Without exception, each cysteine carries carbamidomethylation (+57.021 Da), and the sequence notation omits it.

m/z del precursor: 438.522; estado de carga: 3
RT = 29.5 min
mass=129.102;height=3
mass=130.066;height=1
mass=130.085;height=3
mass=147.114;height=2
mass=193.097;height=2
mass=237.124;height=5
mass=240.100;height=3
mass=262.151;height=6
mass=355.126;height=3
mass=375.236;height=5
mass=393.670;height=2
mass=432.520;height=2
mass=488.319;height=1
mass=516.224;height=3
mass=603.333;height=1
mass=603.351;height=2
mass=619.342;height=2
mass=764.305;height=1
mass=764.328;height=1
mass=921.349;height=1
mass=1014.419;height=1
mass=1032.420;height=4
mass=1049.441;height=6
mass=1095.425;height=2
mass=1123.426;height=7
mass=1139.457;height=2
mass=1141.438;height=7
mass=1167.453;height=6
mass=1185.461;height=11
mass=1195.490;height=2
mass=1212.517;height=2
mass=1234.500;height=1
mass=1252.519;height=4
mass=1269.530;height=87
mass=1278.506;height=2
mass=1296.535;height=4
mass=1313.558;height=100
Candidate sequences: unknown
Neutral mass: 1312.544 Da

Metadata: The study's record names Pan troglodytes and Pongo pygmaeus. Sample conditions: material: seminal plasma. Digestion protease: trypsin. MS used: Orbitrap Fusion.